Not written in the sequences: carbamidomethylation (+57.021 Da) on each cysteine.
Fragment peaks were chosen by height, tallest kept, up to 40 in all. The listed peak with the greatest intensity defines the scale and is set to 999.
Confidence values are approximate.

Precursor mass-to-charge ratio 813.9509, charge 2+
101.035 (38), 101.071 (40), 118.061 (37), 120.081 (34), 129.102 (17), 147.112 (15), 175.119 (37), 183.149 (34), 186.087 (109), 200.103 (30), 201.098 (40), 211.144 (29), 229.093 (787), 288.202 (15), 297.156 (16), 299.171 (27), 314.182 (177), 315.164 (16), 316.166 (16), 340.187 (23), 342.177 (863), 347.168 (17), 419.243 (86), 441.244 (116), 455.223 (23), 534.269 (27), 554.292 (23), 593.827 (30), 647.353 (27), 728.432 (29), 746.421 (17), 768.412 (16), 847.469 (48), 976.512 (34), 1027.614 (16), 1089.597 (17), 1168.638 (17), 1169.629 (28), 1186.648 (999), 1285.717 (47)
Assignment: [+43.0058]-GQLVPLETVLDMLR - 0.99
Precursor error: +3.8 ppm; Intensity explained: 89%; Bonds covered: 13 of 13; Source protein: Adenylate kinase isoenzyme 1 (AK1, P00568); Order not fixed by the main ion series: none
Labelled peaks:
101.035 38 b1
101.071 40 imm Q
118.061 37 ?
120.081 34 ?
129.102 17 ?
147.112 15 ?
175.119 37 y1
183.149 34 internal PL-CO
186.087 109 ?
200.103 30 ?
201.098 40 a2
211.144 29 internal PL
229.093 787 b2
288.202 15 y2
297.156 16 ?
299.171 27 ?
314.182 177 a3
315.164 16 ?
316.166 16 ?
340.187 23 internal PLE
342.177 863 b3
347.168 17 ?
419.243 86 y3
441.244 116 b4
455.223 23 ?
534.269 27 y4
554.292 23 ?
593.827 30 y10++
647.353 27 y5
728.432 29 ?
746.421 17 y6
768.412 16 ?
847.469 48 y7
976.512 34 y8
1027.614 16 ?
1089.597 17 y9
1168.638 17 y10-H2O
1169.629 28 y10-NH3
1186.648 999 y10
1285.717 47 y11

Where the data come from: Organism of origin: Homo sapiens. The sample: material: cell line; strain: KURAMOCHI. Digestion: trypsin. Fragmentation was done with HCD.